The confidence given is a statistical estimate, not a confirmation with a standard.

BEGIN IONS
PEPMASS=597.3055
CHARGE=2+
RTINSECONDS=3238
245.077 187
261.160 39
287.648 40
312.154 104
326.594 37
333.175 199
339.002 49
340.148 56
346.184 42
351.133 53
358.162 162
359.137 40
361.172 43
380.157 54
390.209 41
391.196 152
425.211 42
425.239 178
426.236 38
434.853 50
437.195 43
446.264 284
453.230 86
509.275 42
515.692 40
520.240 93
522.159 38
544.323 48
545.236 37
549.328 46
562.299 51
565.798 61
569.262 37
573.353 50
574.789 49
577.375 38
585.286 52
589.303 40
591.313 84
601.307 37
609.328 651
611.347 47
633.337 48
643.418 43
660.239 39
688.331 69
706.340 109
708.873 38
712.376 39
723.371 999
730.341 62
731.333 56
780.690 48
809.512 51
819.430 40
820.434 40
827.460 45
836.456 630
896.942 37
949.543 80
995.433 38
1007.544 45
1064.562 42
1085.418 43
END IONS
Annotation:
* 245.077 = b2
* 333.175 = y2
* 340.148 = b3-H2O
* 358.162 = b3
* 391.196 = internal LNY
* 446.264 = y3
* 453.230 = b4-H2O
* 585.286 = b5
* 591.313 = y4-H2O
* 609.328 = y4
* 706.340 = y5-NH3
* 723.371 = y5
* 730.341 = b6-H2O
* 731.333 = b6-NH3
* 819.430 = y6-NH3
* 820.434 = y6-NH3+i
* 836.456 = y6
* 949.543 = y7
* 1064.562 = y8
Possible identities:
  EDILNYLE[+57.0215]K [0.75]
  something else [0.25]

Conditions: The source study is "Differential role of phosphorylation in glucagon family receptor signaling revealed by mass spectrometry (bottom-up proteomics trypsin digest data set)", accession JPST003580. The analysed material came from Homo sapiens. The study asks which C-terminal tail residues of glucagon-family class B1 GPCRs (GCGR, GIPR, GLP-1R) become phosphorylated after agonist stimulation. In this bottom-up dataset, HEK293-derived cells transiently expressing FLAG-tagged GCGR or GIPR were stimulated for 10 min with 1 µM native peptide agonist or DMSO vehicle. In a further GCGR experiment, cells were treated with a biotinylated agonist or antagonist and the receptor was enriched on streptavidin. Receptors were immunoprecipitated or enriched and digested with trypsin for phosphopeptide quantification. Recorded for this sample: strain: FreeStyle 293-F; material: cells; treatment: glucagon (1-29); dose: 1 µM; time: 10 min. The digesting enzyme was trypsin.